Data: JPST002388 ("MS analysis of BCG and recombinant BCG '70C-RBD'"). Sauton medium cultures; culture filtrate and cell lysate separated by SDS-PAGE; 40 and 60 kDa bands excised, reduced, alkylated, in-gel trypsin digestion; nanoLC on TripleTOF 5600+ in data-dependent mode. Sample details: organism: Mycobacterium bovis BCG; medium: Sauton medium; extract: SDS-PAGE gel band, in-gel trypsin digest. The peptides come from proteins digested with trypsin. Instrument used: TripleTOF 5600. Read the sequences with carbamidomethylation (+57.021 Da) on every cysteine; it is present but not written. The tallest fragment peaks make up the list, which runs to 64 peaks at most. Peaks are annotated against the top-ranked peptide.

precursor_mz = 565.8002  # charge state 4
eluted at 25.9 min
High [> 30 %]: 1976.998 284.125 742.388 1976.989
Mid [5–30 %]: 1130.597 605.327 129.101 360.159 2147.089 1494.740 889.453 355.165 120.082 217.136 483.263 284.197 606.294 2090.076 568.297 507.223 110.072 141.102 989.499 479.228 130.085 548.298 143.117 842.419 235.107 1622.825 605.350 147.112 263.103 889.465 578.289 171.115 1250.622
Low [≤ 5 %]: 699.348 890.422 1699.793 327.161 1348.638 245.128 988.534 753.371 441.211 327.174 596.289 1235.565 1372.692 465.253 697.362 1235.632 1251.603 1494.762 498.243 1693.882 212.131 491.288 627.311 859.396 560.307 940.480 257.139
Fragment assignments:
284.125: internal PAD
742.388: y8
1976.989: y19
1130.597: precursor++
605.327: y7
129.101: y1-H2O
360.159: internal PFD
2147.089: y21
1494.740: y14
889.453: y9
120.082: immonium F
284.197: b3
606.294: internal PFDFV
2090.076: y20
568.297: y11++
507.223: internal PFDF
110.072: immonium H
130.085: y1-NH3
548.298: y6
143.117: a2
235.107: internal FD-CO
1622.825: y15
147.112: y1
263.103: internal FD
171.115: b2
1250.622: y12
699.348: y13++
245.128: internal PF
988.534: y10
697.362: y20+++
1693.882: y16
491.288: y5
627.311: y18+++
940.480: y18++
Peptide: LGLPADAKPFDFVFHGGSGSLK (0.99)
Modifications: none; Formula: C106H158N26O29; Monoisotopic mass: 2259.1688 Da; Share of listed intensity explained: 62%; Backbone bonds with an ion: 17 of 21; Precursor neutral mass: 2259.172 Da